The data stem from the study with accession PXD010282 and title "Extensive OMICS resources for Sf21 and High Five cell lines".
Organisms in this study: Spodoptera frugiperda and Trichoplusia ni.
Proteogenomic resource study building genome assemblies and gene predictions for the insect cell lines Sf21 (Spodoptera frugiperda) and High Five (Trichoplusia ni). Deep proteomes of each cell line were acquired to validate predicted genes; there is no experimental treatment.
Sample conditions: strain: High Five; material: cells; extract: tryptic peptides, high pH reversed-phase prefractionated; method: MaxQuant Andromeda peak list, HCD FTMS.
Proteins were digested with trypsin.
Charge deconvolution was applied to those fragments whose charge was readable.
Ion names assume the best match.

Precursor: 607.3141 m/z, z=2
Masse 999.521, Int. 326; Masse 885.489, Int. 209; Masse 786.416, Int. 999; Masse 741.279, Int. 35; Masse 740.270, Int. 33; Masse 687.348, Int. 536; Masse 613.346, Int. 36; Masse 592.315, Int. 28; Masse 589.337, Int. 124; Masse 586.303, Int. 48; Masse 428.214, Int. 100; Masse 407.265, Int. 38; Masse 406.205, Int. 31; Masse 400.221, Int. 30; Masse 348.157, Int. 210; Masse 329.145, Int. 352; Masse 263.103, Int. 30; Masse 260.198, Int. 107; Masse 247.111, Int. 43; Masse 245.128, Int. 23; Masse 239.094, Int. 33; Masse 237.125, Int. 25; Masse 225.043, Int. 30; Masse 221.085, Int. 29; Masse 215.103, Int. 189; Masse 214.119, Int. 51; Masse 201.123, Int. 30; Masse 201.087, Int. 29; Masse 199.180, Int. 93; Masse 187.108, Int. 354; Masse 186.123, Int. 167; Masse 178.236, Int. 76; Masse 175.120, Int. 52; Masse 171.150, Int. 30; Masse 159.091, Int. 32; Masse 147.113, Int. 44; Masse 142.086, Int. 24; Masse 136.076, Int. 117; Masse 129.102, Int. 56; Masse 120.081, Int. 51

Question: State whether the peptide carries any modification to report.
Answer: Negative.

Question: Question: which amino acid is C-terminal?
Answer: Arginine, symbol R.

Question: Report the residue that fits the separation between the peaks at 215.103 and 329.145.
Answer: The spacing of 114.042 matches asparagine (N), whose residue mass is 114.043.

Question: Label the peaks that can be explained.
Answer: 120.081 [immonium F], 136.076 [immonium Y], 175.120 [y1], 186.123 [int(VN-28)], 187.108 [a2], 201.123 [int(VT)], 214.119 [int(VN)], 215.103 [b2], 329.145 [b3], 400.221 [a4], 406.205 [y3-17], 428.214 [b4], 586.303 [y4], 687.348 [y5], 786.416 [y6], 885.489 [y7], 999.521 [y8]

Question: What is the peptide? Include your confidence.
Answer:
#1 DVNVVTYTFR, 99%

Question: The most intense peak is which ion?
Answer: m/z 786.416, ion y6, the last 6 residues (VTYTFR), charge 1+.

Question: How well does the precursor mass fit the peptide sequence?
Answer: Error -0.2 ppm vs. calculated m/z 607.3142.

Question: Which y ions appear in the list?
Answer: y1, y4, y5, y6, y7 and y8.

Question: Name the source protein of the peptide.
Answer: Poly(U)-specific endoribonuclease homolog (LOC113501870, A0A7E5WE66, Trichoplusia ni), residues 579 to 588.